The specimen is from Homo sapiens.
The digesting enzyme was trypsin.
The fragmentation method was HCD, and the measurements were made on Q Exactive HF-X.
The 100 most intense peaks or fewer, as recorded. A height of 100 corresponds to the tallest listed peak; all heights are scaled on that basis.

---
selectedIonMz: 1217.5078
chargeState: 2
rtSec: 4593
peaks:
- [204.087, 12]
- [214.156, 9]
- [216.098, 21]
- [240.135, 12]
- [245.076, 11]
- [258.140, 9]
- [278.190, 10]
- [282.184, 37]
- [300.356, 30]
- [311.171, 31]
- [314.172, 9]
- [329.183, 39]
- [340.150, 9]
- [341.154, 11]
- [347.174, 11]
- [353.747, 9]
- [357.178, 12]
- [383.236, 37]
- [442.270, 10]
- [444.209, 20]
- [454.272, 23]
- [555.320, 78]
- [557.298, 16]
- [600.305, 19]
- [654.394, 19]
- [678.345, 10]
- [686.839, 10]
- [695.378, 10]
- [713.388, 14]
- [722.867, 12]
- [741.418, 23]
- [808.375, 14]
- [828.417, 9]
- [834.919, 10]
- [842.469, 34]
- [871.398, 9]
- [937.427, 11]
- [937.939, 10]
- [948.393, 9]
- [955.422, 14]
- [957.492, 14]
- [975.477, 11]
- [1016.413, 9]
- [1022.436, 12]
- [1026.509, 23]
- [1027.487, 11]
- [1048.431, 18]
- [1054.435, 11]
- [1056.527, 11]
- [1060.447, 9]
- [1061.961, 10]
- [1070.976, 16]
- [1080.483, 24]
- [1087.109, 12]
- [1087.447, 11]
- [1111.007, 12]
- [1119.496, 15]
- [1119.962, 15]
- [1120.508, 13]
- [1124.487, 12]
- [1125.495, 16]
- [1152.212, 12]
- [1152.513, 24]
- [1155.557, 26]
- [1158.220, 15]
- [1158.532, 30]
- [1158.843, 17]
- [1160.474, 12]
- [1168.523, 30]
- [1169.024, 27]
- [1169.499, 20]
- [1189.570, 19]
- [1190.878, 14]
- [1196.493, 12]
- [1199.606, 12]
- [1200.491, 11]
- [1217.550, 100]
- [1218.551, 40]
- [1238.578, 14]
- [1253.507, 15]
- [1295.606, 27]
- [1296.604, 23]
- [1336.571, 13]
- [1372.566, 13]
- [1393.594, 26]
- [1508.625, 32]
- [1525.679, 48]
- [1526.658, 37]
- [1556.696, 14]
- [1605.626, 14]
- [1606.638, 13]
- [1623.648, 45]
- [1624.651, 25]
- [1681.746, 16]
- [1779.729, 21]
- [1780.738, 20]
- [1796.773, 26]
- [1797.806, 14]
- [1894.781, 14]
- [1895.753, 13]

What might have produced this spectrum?
1) ISQLDGVDDGT(ph)ES(ph)DTSVTATTR(+6)	0.99

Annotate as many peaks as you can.
282.184 y2 | 311.171 b3-H2O | 329.183 b3 | 357.178 internal-QLD | 383.236 y3 | 442.270 b4 | 444.209 internal-SQLD | 454.272 y4 | 555.320 y5 | 557.298 b5 | 654.394 y6 | 695.378 b7-H2O | 713.388 b7 | 741.418 y7 | 828.417 b8 | 842.469 y8 | 957.492 y9 | 1026.509 y10-H3PO4 | 1124.487 y10 | 1125.495 y10 isotope | 1155.557 y11-H3PO4 | 1168.523 precursor-H3PO4++ | 1169.024 precursor-H3PO4++ isotope | 1336.571 y12-H3PO4 | 1393.594 y13-H3PO4 | 1508.625 y14-H3PO4 | 1623.648 y15-H3PO4 | 1624.651 y15-H3PO4 isotope | 1779.729 y17-H3PO4 | 1780.738 y17-H3PO4 isotope | 1894.781 y18-H3PO4

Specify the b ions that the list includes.
b3, b4, b5, b7 and b8.

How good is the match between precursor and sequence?
Error +3.4 ppm vs. calculated m/z 1217.5037.

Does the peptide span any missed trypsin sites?
Zero.